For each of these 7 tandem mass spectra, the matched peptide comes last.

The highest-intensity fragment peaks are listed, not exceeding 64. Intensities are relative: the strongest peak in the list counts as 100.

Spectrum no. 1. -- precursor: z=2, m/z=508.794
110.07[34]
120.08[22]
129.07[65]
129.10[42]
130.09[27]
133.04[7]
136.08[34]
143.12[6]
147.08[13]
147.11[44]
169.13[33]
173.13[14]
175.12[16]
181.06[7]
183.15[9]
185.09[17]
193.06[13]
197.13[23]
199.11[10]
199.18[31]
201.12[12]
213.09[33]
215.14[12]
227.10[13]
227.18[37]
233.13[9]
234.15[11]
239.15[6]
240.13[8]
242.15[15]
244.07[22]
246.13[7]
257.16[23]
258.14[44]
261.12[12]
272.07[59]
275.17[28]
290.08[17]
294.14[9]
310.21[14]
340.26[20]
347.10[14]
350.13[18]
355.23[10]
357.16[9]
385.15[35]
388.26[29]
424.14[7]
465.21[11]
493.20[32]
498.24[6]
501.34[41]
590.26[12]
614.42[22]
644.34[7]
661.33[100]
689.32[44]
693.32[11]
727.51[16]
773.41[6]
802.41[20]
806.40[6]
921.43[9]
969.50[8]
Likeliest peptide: EC(cam)LILLQK
Probability correct: 99%
Next best: none in contention
Peak annotations:
110.07[34] <unknown>
120.08[22] <unknown>
129.07[65] <unknown>
129.10[42] <y1-H2O>
130.09[27] <y1-NH3>
133.04[7] <imm. C(cam)>
136.08[34] <unknown>
143.12[6] <unknown>
147.08[13] <unknown>
147.11[44] <y1>
169.13[33] <unknown>
173.13[14] <unknown>
175.12[16] <unknown>
181.06[7] <unknown>
183.15[9] <unknown>
185.09[17] <unknown>
193.06[13] <unknown>
197.13[23] <unknown>
199.11[10] <unknown>
199.18[31] <unknown>
201.12[12] <unknown>
213.09[33] <unknown>
215.14[12] <unknown>
227.10[13] <unknown>
227.18[37] <unknown>
233.13[9] <unknown>
234.15[11] <unknown>
239.15[6] <unknown>
240.13[8] <unknown>
242.15[15] <unknown>
244.07[22] <unknown>
246.13[7] <unknown>
257.16[23] <y2-H2O>
258.14[44] <y2-NH3>
261.12[12] <unknown>
272.07[59] <b2-H2O>
275.17[28] <y2>
290.08[17] <b2>
294.14[9] <unknown>
310.21[14] <unknown>
340.26[20] <int. LIL>
347.10[14] <unknown>
350.13[18] <unknown>
355.23[10] <int. LLQ>
357.16[9] <unknown>
385.15[35] <b3-H2O>
388.26[29] <y3>
424.14[7] <unknown>
465.21[11] <unknown>
493.20[32] <unknown>
498.24[6] <b4-H2O>
501.34[41] <y4>
590.26[12] <unknown>
614.42[22] <y5>
644.34[7] <unknown>
661.33[100] <unknown>
689.32[44] <unknown>
693.32[11] <unknown>
727.51[16] <y6>
773.41[6] <unknown>
802.41[20] <unknown>
806.40[6] <unknown>
921.43[9] <unknown>
969.50[8] <unknown>

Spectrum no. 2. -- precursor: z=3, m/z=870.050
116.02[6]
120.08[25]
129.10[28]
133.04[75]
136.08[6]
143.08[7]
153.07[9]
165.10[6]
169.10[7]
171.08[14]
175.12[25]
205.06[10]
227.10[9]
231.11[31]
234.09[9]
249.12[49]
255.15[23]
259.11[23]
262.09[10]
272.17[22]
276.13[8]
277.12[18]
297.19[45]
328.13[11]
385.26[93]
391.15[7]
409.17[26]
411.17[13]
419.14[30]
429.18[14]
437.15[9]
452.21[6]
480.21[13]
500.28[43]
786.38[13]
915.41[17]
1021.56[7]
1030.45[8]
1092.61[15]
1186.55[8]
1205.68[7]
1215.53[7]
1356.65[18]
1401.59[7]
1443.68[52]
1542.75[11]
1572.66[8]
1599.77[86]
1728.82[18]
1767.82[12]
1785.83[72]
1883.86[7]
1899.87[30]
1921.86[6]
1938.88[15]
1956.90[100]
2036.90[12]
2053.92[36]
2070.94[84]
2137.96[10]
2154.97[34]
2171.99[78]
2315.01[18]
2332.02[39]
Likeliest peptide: EFC(cam)TNGNGEGVSGIRDEGNDDLPR
Probability correct: 99%
Next best: none in contention
Peak annotations:
116.02[6] <unknown>
120.08[25] <imm. F>
129.10[28] <unknown>
133.04[75] <imm. C(cam)>
136.08[6] <unknown>
143.08[7] <unknown>
153.07[9] <unknown>
165.10[6] <unknown>
169.10[7] <unknown>
171.08[14] <unknown>
175.12[25] <y1>
205.06[10] <unknown>
227.10[9] <unknown>
231.11[31] <unknown>
234.09[9] <int. C(cam)T-CO>
249.12[49] <a2>
255.15[23] <y2-NH3>
259.11[23] <b2-H2O>
262.09[10] <int. C(cam)T>
272.17[22] <y2>
276.13[8] <unknown>
277.12[18] <b2>
297.19[45] <unknown>
328.13[11] <unknown>
385.26[93] <y3>
391.15[7] <unknown>
409.17[26] <unknown>
411.17[13] <unknown>
419.14[30] <b3-H2O>
429.18[14] <unknown>
437.15[9] <b3>
452.21[6] <unknown>
480.21[13] <unknown>
500.28[43] <y4>
786.38[13] <y7>
915.41[17] <y8>
1021.56[7] <unknown>
1030.45[8] <y9>
1092.61[15] <unknown>
1186.55[8] <y10>
1205.68[7] <unknown>
1215.53[7] <unknown>
1356.65[18] <y12>
1401.59[7] <unknown>
1443.68[52] <y13>
1542.75[11] <y14>
1572.66[8] <unknown>
1599.77[86] <y15>
1728.82[18] <y16>
1767.82[12] <y17-H2O>
1785.83[72] <y17>
1883.86[7] <unknown>
1899.87[30] <y18>
1921.86[6] <unknown>
1938.88[15] <y19-H2O>
1956.90[100] <y19>
2036.90[12] <unknown>
2053.92[36] <y20-NH3>
2070.94[84] <y20>
2137.96[10] <unknown>
2154.97[34] <y21-NH3>
2171.99[78] <y21>
2315.01[18] <y22-NH3>
2332.02[39] <y22>

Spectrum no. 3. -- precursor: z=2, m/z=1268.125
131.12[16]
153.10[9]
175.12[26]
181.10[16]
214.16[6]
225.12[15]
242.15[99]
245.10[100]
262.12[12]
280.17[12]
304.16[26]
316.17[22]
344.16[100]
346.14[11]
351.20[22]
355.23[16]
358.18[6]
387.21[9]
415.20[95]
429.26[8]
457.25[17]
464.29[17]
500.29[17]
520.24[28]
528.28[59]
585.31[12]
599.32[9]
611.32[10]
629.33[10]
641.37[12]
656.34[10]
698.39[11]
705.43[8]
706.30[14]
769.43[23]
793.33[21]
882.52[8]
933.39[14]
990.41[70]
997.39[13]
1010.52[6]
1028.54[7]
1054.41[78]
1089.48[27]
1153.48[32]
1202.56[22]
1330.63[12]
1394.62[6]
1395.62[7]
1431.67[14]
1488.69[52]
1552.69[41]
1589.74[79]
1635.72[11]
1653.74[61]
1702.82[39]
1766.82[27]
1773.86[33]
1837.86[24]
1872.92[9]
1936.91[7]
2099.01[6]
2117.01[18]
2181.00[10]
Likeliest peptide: LQLPM(ox)VAITGTQLVGGM(ox)SGESEER
Probability correct: 99%
Next best: none in contention
Peak annotations:
131.12[16] <unknown>
153.10[9] <unknown>
175.12[26] <y1>
181.10[16] <unknown>
214.16[6] <a2>
225.12[15] <b2-NH3>
242.15[99] <b2>
245.10[100] <int. PM(ox)>
262.12[12] <unknown>
280.17[12] <unknown>
304.16[26] <y2>
316.17[22] <unknown>
344.16[100] <int. PM(ox)V>
346.14[11] <unknown>
351.20[22] <unknown>
355.23[16] <b3>
358.18[6] <int. LPM(ox)>
387.21[9] <unknown>
415.20[95] <int. PM(ox)VA>
429.26[8] <unknown>
457.25[17] <int. LPM(ox)V>
464.29[17] <unknown>
500.29[17] <unknown>
520.24[28] <y4>
528.28[59] <int. PM(ox)VAI>
585.31[12] <unknown>
599.32[9] <b5>
611.32[10] <unknown>
629.33[10] <int. PM(ox)VAIT>
641.37[12] <unknown>
656.34[10] <unknown>
698.39[11] <b6>
705.43[8] <b7-CH4SO>
706.30[14] <y6>
769.43[23] <b7>
793.33[21] <y7>
882.52[8] <b8>
933.39[14] <y9-CH4SO>
990.41[70] <y10-CH4SO>
997.39[13] <y9>
1010.52[6] <unknown>
1028.54[7] <unknown>
1054.41[78] <y10>
1089.48[27] <y11-CH4SO>
1153.48[32] <y11>
1202.56[22] <y12-CH4SO>
1330.63[12] <y13-CH4SO>
1394.62[6] <y13>
1395.62[7] <y13 isotope>
1431.67[14] <y14-CH4SO>
1488.69[52] <y15-CH4SO>
1552.69[41] <y15>
1589.74[79] <y16-CH4SO>
1635.72[11] <y16-H2O>
1653.74[61] <y16>
1702.82[39] <y17-CH4SO>
1766.82[27] <y17>
1773.86[33] <y18-CH4SO>
1837.86[24] <y18>
1872.92[9] <y19-CH4SO>
1936.91[7] <y19>
2099.01[6] <unknown>
2117.01[18] <y21-CH4SO>
2181.00[10] <unknown>

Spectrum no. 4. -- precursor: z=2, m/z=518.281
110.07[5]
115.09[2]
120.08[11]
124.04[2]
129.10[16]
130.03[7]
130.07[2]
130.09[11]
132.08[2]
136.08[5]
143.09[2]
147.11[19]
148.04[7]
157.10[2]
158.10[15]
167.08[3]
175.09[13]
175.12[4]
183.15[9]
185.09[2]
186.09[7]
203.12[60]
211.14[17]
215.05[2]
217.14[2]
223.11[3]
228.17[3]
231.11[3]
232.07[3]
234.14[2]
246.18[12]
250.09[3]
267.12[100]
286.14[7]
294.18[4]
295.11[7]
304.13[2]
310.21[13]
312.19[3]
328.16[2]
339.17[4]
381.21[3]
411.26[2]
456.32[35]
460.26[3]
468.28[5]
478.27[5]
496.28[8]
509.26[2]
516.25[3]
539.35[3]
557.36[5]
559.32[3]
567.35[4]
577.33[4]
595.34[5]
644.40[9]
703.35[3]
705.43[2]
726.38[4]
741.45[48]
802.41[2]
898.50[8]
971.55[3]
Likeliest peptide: M(ox)FPSTPLVK
Probability correct: 99%
Next best: none in contention
Peak annotations:
110.07[5] <unknown>
115.09[2] <unknown>
120.08[11] <imm. F>
124.04[2] <unknown>
129.10[16] <y1-H2O>
130.03[7] <unknown>
130.07[2] <unknown>
130.09[11] <y1-NH3>
132.08[2] <unknown>
136.08[5] <unknown>
143.09[2] <unknown>
147.11[19] <y1>
148.04[7] <unknown>
157.10[2] <int. PS-CO>
158.10[15] <unknown>
167.08[3] <int. PS-H2O>
175.09[13] <unknown>
175.12[4] <unknown>
183.15[9] <int. PL-CO>
185.09[2] <int. PS>
186.09[7] <unknown>
203.12[60] <unknown>
211.14[17] <int. PL>
215.05[2] <unknown>
217.14[2] <unknown>
223.11[3] <unknown>
228.17[3] <y2-H2O>
231.11[3] <b2-CH4SO>
232.07[3] <unknown>
234.14[2] <unknown>
246.18[12] <y2>
250.09[3] <unknown>
267.12[100] <a2>
286.14[7] <int. PST>
294.18[4] <int. TPL-H2O>
295.11[7] <b2>
304.13[2] <unknown>
310.21[13] <int. PLV>
312.19[3] <int. TPL>
328.16[2] <b3-CH4SO>
339.17[4] <unknown>
381.21[3] <unknown>
411.26[2] <int. TPLV>
456.32[35] <y4>
460.26[3] <unknown>
468.28[5] <unknown>
478.27[5] <unknown>
496.28[8] <int. PSTPL>
509.26[2] <unknown>
516.25[3] <b5-CH4SO>
539.35[3] <y5-H2O>
557.36[5] <y5>
559.32[3] <unknown>
567.35[4] <unknown>
577.33[4] <unknown>
595.34[5] <int. PSTPLV>
644.40[9] <y6>
703.35[3] <unknown>
705.43[2] <unknown>
726.38[4] <b7-CH4SO>
741.45[48] <y7>
802.41[2] <unknown>
898.50[8] <unknown>
971.55[3] <unknown>

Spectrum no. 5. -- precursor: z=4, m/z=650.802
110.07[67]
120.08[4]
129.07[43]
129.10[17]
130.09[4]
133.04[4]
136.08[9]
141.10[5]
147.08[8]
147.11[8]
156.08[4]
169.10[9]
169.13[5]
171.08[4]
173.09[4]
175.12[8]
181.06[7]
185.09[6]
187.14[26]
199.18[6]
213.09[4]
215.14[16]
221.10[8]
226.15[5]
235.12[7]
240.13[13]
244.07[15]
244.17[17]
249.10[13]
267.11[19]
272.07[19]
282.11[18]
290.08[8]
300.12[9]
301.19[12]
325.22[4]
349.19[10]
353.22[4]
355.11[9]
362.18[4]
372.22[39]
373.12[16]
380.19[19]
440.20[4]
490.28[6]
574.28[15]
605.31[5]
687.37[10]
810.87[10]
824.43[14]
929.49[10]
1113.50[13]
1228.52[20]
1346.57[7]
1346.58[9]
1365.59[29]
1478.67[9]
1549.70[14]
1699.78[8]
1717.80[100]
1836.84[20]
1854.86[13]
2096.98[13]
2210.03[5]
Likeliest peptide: EC(cam)TIIEHPAALHDC(cam)EHLSDAGPK
Probability correct: 99%
Next best: none in contention
Peak annotations:
110.07[67] <imm. H>
120.08[4] <unknown>
129.07[43] <int. AG>
129.10[17] <y1-H2O>
130.09[4] <y1-NH3>
133.04[4] <imm. C(cam)>
136.08[9] <unknown>
141.10[5] <int. PA-CO>
147.08[8] <unknown>
147.11[8] <y1>
156.08[4] <unknown>
169.10[9] <int. PA>
169.13[5] <unknown>
171.08[4] <unknown>
173.09[4] <unknown>
175.12[8] <unknown>
181.06[7] <unknown>
185.09[6] <unknown>
187.14[26] <int. TI-CO>
199.18[6] <unknown>
213.09[4] <unknown>
215.14[16] <int. TI>
221.10[8] <unknown>
226.15[5] <y2-H2O>
235.12[7] <int. HP>
240.13[13] <int. PAA>
244.07[15] <unknown>
244.17[17] <y2>
249.10[13] <int. EH-H2O>
267.11[19] <int. EH>
272.07[19] <b2-H2O>
282.11[18] <unknown>
290.08[8] <b2>
300.12[9] <unknown>
301.19[12] <y3>
325.22[4] <unknown>
349.19[10] <unknown>
353.22[4] <int. PAAL>
355.11[9] <unknown>
362.18[4] <int. IEH-H2O>
372.22[39] <y4>
373.12[16] <b3-H2O>
380.19[19] <int. IEH>
440.20[4] <unknown>
490.28[6] <int. PAALH>
574.28[15] <y6>
605.31[5] <int. PAALHD>
687.37[10] <y7>
810.87[10] <y15^2>
824.43[14] <y8>
929.49[10] <unknown>
1113.50[13] <y10>
1228.52[20] <y11>
1346.57[7] <unknown>
1346.58[9] <unknown>
1365.59[29] <y12>
1478.67[9] <y13>
1549.70[14] <y14>
1699.78[8] <y16-H2O>
1717.80[100] <y16>
1836.84[20] <y17-H2O>
1854.86[13] <y17>
2096.98[13] <y19>
2210.03[5] <unknown>

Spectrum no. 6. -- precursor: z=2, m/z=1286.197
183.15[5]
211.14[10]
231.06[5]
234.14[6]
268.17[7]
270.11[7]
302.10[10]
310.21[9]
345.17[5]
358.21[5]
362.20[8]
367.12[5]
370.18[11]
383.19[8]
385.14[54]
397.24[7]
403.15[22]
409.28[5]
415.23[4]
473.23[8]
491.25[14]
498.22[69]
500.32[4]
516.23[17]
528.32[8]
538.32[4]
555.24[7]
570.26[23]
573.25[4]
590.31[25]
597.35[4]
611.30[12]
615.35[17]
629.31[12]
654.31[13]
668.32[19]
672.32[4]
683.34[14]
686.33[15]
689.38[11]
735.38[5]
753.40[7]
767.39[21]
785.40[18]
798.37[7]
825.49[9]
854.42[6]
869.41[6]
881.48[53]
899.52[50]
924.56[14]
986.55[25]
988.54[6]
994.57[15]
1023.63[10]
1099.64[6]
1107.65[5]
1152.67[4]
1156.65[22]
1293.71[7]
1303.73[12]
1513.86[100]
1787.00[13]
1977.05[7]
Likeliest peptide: DDATILGVSSVPLFGLSPLVVEQSK
Probability correct: 99%
Next best: none in contention
Peak annotations:
183.15[5] <int. PL-CO>
211.14[10] <int. PL>
231.06[5] <b2>
234.14[6] <y2>
268.17[7] <unknown>
270.11[7] <unknown>
302.10[10] <b3>
310.21[9] <int. VPL>
345.17[5] <y3-NH3>
358.21[5] <int. PLF>
362.20[8] <y3>
367.12[5] <unknown>
370.18[11] <unknown>
383.19[8] <unknown>
385.14[54] <b4-H2O>
397.24[7] <int. SVPL>
403.15[22] <b4>
409.28[5] <int. PLVV>
415.23[4] <int. PLFG>
473.23[8] <y4-H2O>
491.25[14] <y4>
498.22[69] <b5-H2O>
500.32[4] <unknown>
516.23[17] <b5>
528.32[8] <int. PLFGL>
538.32[4] <int. PLVVE>
555.24[7] <unknown>
570.26[23] <unknown>
573.25[4] <unknown>
590.31[25] <y5>
597.35[4] <unknown>
611.30[12] <b6-H2O>
615.35[17] <int. PLFGLS>
629.31[12] <b6>
654.31[13] <unknown>
668.32[19] <b7-H2O>
672.32[4] <unknown>
683.34[14] <unknown>
686.33[15] <b7>
689.38[11] <y6>
735.38[5] <unknown>
753.40[7] <unknown>
767.39[21] <b8-H2O>
785.40[18] <b8>
798.37[7] <unknown>
825.49[9] <unknown>
854.42[6] <b9-H2O>
869.41[6] <unknown>
881.48[53] <unknown>
899.52[50] <y8>
924.56[14] <unknown>
986.55[25] <y9>
988.54[6] <unknown>
994.57[15] <unknown>
1023.63[10] <unknown>
1099.64[6] <y10>
1107.65[5] <unknown>
1152.67[4] <unknown>
1156.65[22] <y11>
1293.71[7] <unknown>
1303.73[12] <y12>
1513.86[100] <y14>
1787.00[13] <y17>
1977.05[7] <unknown>

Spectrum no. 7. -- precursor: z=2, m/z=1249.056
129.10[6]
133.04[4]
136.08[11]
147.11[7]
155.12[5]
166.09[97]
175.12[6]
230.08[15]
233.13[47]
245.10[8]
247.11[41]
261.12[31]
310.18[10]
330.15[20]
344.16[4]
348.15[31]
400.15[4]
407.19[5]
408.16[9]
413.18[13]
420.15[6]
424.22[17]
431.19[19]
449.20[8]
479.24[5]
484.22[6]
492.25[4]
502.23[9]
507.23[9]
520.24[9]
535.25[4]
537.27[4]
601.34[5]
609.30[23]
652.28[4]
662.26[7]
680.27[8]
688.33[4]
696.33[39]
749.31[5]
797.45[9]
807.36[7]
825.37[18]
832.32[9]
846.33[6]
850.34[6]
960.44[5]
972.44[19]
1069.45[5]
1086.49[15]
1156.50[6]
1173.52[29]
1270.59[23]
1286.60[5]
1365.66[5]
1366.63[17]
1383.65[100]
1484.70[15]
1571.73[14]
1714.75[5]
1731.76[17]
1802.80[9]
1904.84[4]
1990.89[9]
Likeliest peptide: VM(ox)PYSTAC(cam)STPLSNFESGQNYK
Probability correct: 99%
Next best: none in contention
Peak annotations:
129.10[6] <y1-H2O>
133.04[4] <imm. C(cam)>
136.08[11] <imm. Y>
147.11[7] <y1>
155.12[5] <unknown>
166.09[97] <unknown>
175.12[6] <unknown>
230.08[15] <unknown>
233.13[47] <int. PY-CO>
245.10[8] <int. M(ox)P>
247.11[41] <b2>
261.12[31] <int. PY>
310.18[10] <y2>
330.15[20] <int. PYS-H2O>
344.16[4] <b3>
348.15[31] <int. PYS>
400.15[4] <unknown>
407.19[5] <y3-NH3>
408.16[9] <int. M(ox)PY>
413.18[13] <unknown>
420.15[6] <int. STAC(cam)>
424.22[17] <y3>
431.19[19] <unknown>
449.20[8] <int. PYST>
479.24[5] <unknown>
484.22[6] <unknown>
492.25[4] <unknown>
502.23[9] <unknown>
507.23[9] <b4>
520.24[9] <int. PYSTA>
535.25[4] <y4-NH3>
537.27[4] <unknown>
601.34[5] <unknown>
609.30[23] <y5>
652.28[4] <unknown>
662.26[7] <unknown>
680.27[8] <int. PYSTAC(cam)>
688.33[4] <int. PLSNFE>
696.33[39] <y6>
749.31[5] <unknown>
797.45[9] <unknown>
807.36[7] <y7-H2O>
825.37[18] <y7>
832.32[9] <unknown>
846.33[6] <unknown>
850.34[6] <unknown>
960.44[5] <unknown>
972.44[19] <y8>
1069.45[5] <y9-NH3>
1086.49[15] <y9>
1156.50[6] <y10-NH3>
1173.52[29] <y10>
1270.59[23] <unknown>
1286.60[5] <y11>
1365.66[5] <unknown>
1366.63[17] <y12-NH3>
1383.65[100] <y12>
1484.70[15] <y13>
1571.73[14] <y14>
1714.75[5] <y15-NH3>
1731.76[17] <y15>
1802.80[9] <y16>
1904.84[4] <unknown>
1990.89[9] <y18>

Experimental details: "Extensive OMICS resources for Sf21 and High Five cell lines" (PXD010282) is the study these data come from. The study covers Spodoptera frugiperda and Trichoplusia ni. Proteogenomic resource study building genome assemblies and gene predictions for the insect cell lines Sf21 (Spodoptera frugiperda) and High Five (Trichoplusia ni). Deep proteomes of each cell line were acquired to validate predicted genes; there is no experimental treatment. Digestion protease: trypsin. Where isotope peaks gave a fragment's charge, it was converted to its singly charged m/z.